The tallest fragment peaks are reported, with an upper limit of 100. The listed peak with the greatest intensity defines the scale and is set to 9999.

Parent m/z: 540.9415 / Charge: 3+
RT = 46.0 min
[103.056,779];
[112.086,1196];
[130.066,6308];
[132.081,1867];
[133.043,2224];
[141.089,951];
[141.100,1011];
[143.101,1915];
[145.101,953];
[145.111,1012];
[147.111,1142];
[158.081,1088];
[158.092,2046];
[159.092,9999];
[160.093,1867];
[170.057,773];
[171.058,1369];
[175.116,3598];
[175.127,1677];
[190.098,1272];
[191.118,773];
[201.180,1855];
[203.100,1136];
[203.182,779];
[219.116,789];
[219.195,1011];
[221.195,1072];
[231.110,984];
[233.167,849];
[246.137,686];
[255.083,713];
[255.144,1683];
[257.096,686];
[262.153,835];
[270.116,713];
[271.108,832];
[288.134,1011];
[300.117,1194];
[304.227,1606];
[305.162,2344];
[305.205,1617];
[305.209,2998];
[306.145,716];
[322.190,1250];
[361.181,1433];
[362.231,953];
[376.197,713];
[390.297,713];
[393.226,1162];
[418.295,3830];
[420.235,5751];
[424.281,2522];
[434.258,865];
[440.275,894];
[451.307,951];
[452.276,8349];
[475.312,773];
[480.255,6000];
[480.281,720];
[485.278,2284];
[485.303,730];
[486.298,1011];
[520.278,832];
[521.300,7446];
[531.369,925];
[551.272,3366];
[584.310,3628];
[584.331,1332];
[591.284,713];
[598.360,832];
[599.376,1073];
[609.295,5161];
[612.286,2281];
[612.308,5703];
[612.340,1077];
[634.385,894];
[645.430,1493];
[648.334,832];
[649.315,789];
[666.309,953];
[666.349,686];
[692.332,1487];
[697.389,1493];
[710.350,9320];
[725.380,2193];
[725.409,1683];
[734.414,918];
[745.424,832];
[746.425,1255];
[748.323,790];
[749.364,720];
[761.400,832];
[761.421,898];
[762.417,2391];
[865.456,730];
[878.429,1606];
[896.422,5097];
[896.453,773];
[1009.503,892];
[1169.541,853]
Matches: {"(+304.21)-FC(+57.02)IWTESAFR": "99%"}
Calculated mass: 1619.8073 Da
Error: -2.9 ppm
Intensity explained: 46%
Species: Mus musculus
Precursor neutral mass: 1619.803 Da
Order taken from the database: none
Fragment ions: [(175.116, "y1"), (322.190, "y2"), (393.226, "y3"), (480.255, "y4"), (609.295, "y5"), (710.350, "y6"), (896.422, "y7"), (1009.503, "y8"), (1169.541, "y9"), (452.276, "b1"), (612.308, "b2"), (725.409, "b3"), (158.092, "y1-NH3"), (305.162, "y2-NH3"), (376.197, "y3-NH3"), (591.284, "y5-H2O"), (692.332, "y6-H2O"), (878.429, "y7-H2O"), (424.281, "a1"), (584.310, "a2"), (697.389, "a3"), (288.134, "int. WT"), (306.145, "int. SAF"), (112.086, "imm(R-NH3)"), (133.043, "imm(C(cam))"), (159.092, "imm(W)"), (305.209, "whole tag"), (160.093, "imm(W) iso1")]

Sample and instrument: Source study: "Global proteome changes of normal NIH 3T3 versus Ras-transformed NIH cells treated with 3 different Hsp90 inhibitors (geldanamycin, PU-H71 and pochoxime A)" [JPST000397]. Species of origin: Mus musculus. Experimental condition: material: cultured fibroblast cells; time: 24 h treatment; medium: DMEM with 10% fetal bovine serum; mixed in run: normal NIH-3T3 and Ras-transformed NIH-3T3 cells treated with vehicle (DMSO), geldanamycin, PU-H71 or pochoxime A. Protein cleavage by trypsin. Source instrument: TripleTOF 5600.